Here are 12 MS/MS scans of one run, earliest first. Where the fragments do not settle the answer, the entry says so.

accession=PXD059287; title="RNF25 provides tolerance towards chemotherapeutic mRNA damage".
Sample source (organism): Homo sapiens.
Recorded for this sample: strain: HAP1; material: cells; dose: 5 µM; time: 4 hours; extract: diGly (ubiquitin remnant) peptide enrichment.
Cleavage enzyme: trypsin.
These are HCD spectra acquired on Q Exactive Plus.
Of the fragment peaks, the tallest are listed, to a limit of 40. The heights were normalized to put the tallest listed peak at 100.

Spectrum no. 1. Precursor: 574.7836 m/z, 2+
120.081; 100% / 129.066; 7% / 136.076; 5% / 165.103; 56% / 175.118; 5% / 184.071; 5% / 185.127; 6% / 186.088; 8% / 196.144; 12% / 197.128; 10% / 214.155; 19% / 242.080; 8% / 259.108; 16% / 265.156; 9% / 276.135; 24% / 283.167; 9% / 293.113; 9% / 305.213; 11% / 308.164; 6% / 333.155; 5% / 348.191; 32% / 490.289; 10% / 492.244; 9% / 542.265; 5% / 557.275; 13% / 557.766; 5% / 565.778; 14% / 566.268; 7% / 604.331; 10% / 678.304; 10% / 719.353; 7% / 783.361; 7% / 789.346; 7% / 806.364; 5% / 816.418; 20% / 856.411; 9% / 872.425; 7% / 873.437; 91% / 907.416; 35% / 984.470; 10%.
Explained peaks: {"imm(Y)": 136.076, "y1": 185.127, "a2": 214.155, "y2": 348.191, "prec-18^2+": 565.778, "prec-17^2+": 566.268, "y5": 678.304, "b7-18": 783.361, "y6-17": 789.346, "y6": 806.364, "y7": 907.416}
Peptide: QITQNTDYR[+10.0083] - confident

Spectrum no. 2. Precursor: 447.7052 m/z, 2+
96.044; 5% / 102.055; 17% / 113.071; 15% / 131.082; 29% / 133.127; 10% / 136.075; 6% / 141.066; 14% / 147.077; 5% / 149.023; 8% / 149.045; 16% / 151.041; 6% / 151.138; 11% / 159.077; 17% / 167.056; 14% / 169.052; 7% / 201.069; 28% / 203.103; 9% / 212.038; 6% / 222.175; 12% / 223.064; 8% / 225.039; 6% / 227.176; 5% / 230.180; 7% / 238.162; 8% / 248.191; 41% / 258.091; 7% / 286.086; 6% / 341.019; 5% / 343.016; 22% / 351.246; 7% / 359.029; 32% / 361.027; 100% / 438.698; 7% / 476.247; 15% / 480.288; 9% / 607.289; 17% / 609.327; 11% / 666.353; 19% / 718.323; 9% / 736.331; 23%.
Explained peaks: {"imm(E)": 102.055, "a2": 131.082, "y1-18": 133.127, "b2-18": 141.066, "y1": 151.138, "b2": 159.077, "y2-18": 230.180, "y2": 248.191, "prec-18^2+": 438.698, "y3": 476.247, "y4": 607.289, "y5-18": 718.323, "y5": 736.331}
Peptide: GTEMC[+125.0477]PK[+4.0251] - probable

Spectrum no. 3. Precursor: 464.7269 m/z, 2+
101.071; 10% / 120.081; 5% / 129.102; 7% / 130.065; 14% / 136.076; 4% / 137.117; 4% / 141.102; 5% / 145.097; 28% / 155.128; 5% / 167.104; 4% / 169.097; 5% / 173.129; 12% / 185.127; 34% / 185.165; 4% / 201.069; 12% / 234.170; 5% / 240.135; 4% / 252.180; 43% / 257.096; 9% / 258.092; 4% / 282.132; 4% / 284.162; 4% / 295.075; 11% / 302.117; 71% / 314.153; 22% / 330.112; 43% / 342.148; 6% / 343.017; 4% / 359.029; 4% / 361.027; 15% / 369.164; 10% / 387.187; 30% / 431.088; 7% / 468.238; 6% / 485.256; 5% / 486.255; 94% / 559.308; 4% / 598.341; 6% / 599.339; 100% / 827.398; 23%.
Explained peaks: {"y1": 185.127, "a2": 302.117, "internal C[+125.0477]I-28": 314.153, "b2": 330.112, "internal C[+125.0477]I": 342.148, "y3": 387.187, "y4": 486.255, "y5": 599.339, "y6": 827.398}
Peptide: TC[+125.0477]IVSDR[+10.0083] - probable

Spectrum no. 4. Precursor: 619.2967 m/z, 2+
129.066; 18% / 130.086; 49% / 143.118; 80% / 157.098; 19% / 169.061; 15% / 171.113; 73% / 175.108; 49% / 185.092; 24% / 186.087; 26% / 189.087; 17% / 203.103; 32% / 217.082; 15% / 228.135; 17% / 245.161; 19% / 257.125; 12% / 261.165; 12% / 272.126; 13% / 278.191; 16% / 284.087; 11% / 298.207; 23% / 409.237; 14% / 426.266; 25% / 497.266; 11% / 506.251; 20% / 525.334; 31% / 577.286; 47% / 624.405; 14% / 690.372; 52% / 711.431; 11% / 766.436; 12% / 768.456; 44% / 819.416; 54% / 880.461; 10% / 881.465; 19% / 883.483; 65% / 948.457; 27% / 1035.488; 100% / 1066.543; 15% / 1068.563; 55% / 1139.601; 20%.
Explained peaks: {"a2": 175.108, "b2-18": 185.092, "b2": 203.103, "y2-17": 261.165, "b3-18": 272.126, "y2": 278.191, "y3": 506.251, "y4": 577.286, "y5": 690.372, "y6": 819.416, "y7": 948.457, "y8": 1035.488}
Peptide: TTSEELAC[+125.0477]PR[+6.0201] - probable

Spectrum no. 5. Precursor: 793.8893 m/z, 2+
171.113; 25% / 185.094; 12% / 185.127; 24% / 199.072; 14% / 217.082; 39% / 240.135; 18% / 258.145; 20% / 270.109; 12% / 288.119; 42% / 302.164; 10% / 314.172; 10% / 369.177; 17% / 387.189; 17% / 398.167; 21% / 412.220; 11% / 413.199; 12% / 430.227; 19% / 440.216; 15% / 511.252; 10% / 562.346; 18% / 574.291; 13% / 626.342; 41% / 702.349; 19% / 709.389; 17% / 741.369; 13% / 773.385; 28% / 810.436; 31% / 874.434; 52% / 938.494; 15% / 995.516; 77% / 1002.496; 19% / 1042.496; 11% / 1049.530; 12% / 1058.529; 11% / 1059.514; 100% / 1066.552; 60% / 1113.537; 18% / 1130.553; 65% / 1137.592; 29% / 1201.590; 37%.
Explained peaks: {"b2-18": 185.094, "y2": 302.164, "y3-17": 413.199, "y3": 430.227, "y5-64": 562.346, "y5": 626.342, "y6": 741.369, "y10": 1113.537}
Peptide: TTTGLDSAVDPVQM[+15.9949]K[+8.0142] - likely

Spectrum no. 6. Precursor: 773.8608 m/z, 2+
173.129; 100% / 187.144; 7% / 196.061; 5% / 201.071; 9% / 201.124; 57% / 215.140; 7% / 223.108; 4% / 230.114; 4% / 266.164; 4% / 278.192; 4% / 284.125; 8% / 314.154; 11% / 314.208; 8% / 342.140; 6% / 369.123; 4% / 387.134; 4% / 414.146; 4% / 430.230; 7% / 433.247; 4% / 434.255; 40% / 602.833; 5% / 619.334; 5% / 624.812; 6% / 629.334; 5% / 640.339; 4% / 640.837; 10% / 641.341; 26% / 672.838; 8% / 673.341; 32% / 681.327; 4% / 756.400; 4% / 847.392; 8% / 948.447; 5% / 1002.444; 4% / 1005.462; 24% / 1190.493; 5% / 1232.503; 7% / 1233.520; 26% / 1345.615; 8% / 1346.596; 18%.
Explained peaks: {"a2": 173.129, "b2": 201.124, "y2": 266.164, "internal PAD": 284.125, "b3": 314.208, "internal C[+125.0477]GT-18": 369.123, "internal C[+125.0477]GT": 387.134, "internal C[+125.0477]GQ": 414.146, "y4": 434.255, "y6": 619.334, "y7": 847.392, "y8": 948.447, "y9": 1005.462, "y10": 1233.520, "y11": 1346.596}
Peptide: TVLC[+125.0477]GTC[+125.0477]GQPADK[+4.0251] - probable

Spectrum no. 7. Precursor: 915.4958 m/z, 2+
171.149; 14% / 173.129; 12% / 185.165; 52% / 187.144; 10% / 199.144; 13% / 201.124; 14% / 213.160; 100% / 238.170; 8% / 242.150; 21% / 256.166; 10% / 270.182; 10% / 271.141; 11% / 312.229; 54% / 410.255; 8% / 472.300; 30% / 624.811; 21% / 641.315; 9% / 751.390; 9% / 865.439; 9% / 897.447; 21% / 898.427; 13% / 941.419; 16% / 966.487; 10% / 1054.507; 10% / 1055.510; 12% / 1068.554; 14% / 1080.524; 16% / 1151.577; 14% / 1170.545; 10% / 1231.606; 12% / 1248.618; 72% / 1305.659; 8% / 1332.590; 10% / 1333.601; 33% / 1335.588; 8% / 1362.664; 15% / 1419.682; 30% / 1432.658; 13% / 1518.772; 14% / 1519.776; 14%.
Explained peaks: {"internal VV-28": 171.149, "a2": 185.165, "internal VV": 199.144, "b2": 213.160, "y2": 238.170, "internal VVG": 256.166, "internal VGN": 271.141, "b3": 312.229, "y4": 410.255, "y11^2+": 624.811, "y6": 751.390, "y7": 865.439, "y8": 966.487, "y9": 1080.524, "y10": 1151.577, "y11-17": 1231.606, "y11": 1248.618, "y12": 1362.664, "y13": 1419.682}
Peptide: VIVVGNPANTNC[+125.0477]LTASK[+4.0251] - probable

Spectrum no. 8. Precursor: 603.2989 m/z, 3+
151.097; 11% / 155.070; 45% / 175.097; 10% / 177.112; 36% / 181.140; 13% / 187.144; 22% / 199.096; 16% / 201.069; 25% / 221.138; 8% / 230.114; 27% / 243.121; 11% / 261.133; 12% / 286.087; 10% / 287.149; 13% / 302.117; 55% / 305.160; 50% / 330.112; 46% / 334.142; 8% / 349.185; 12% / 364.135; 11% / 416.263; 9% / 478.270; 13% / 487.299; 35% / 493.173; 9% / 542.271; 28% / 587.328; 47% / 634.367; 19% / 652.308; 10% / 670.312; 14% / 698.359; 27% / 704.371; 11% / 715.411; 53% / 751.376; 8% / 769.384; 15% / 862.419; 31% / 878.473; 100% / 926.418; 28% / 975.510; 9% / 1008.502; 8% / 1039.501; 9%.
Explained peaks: {"y1": 181.140, "b3": 230.114, "y4-64": 478.270, "y4": 542.271, "y6-64": 634.367, "b7-18": 652.308, "b7": 670.312, "y6": 698.359, "b8-18": 751.376, "b8": 769.384, "y7-64": 862.419, "y7": 926.418, "y8": 1039.501}
Peptide: TAGPQSQVLC[+125.0477]GVVM[+15.9949]DR[+6.0201] - probable

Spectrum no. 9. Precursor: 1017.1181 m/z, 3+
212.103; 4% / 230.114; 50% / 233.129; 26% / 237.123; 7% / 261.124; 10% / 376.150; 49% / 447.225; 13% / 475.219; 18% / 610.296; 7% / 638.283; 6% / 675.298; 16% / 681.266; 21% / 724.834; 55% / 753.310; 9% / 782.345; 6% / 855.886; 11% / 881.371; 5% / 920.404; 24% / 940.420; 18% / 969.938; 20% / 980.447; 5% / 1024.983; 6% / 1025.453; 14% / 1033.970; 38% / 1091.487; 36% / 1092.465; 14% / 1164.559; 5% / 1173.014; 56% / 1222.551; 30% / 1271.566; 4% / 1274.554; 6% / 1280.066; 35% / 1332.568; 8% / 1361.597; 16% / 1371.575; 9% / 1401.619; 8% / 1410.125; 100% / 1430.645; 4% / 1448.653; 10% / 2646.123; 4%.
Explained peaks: {"b2-18": 212.103, "b2": 230.114, "internal PY-28": 233.129, "internal PY": 261.124, "internal PYD": 376.150, "internal PYDV": 475.219, "internal PYDVY": 638.283, "y11^2+": 675.298, "y4": 681.266, "y12^2+": 724.834, "internal PYDVYD": 753.310, "y13^2+": 782.345, "y14^2+": 855.886, "y15^2+": 920.404, "y23^3+": 940.420, "y16^2+": 969.938, "y17-17^2+": 1025.453, "y17^2+": 1033.970, "y18^2+": 1091.487, "b9-18": 1092.465, "y19^2+": 1173.014, "y20^2+": 1222.551, "y21-17^2+": 1271.566, "y21^2+": 1280.066, "y11-17": 1332.568, "y22^2+": 1361.597, "b23-17^2+": 1371.575, "y23-17^2+": 1401.619, "y23^2+": 1410.125, "y12-18": 1430.645, "y12": 1448.653}
Peptide: TQPYDVYDQVEFDVPVGSRGDC[+125.0477]YDR isolated at M+1 - probable

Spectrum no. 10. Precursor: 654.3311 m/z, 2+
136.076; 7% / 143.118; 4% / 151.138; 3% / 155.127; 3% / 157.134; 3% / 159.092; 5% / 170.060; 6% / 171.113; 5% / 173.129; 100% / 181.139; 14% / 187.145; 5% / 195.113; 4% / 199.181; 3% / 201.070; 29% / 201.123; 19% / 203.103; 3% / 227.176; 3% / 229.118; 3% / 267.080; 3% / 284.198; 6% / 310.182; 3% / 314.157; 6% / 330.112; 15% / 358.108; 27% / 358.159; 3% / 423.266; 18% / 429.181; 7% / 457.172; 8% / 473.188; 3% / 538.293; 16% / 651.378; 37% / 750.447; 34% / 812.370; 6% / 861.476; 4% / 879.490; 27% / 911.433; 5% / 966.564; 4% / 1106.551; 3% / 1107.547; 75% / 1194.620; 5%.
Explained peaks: {"a2": 173.129, "y1": 181.139, "b2": 201.123, "internal EV": 229.118, "y2": 310.182, "internal C[+125.0477]E-28": 330.112, "internal C[+125.0477]E": 358.108, "internal DLE": 358.159, "y3": 423.266, "b3": 429.181, "internal C[+125.0477]EV": 457.172, "y4": 538.293, "y5": 651.378, "y6": 750.447, "y7-18": 861.476, "y7": 879.490, "y8": 1107.547}
Peptide: SIC[+125.0477]EVLDLER[+6.0201] - probable

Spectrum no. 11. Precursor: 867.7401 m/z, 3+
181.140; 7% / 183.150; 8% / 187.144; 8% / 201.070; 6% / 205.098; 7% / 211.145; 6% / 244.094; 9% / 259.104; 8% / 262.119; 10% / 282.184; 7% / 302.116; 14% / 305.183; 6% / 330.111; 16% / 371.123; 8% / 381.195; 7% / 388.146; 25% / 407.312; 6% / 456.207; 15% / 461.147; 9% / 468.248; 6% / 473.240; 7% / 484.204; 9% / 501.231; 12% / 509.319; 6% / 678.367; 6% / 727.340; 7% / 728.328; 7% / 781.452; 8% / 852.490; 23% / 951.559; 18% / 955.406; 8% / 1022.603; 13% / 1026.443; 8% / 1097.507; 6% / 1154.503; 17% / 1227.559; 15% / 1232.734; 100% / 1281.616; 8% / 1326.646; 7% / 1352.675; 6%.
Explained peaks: {"y3": 305.183, "y4": 468.248, "y8": 955.406, "y9": 1026.443, "y11": 1154.503}
Peptide: Q[+0.9840]AFTDVATGSLGQGLGAAC[+125.0477]GMAYTGK - unlikely or QAFTDVATGSLGQGLGAAC[+125.0477]GMAYTGK isolated at M+1 - unlikely or QAFTDVATGSLGQ[+0.9840]GLGAAC[+125.0477]GMAYTGK - unlikely

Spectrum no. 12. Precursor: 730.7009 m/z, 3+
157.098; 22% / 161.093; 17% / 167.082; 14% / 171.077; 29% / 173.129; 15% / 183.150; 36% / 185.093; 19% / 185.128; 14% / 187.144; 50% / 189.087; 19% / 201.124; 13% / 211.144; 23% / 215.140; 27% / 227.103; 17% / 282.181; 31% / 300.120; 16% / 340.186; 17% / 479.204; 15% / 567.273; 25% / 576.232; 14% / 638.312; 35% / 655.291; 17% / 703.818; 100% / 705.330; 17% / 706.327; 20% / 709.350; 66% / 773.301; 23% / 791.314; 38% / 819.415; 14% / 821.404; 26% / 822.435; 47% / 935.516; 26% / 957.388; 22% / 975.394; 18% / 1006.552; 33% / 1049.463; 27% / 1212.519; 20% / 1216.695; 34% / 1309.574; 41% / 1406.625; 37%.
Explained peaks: {"a2": 161.093, "b2-18": 171.077, "b2": 189.087, "b6": 576.232, "y6": 705.330, "b8-18": 773.301, "b8": 791.314, "b10-18": 957.388, "b10": 975.394}
Peptide: TSGSQDSQPSPLALLAATC[+125.0477]SK isolated at M+3 - possible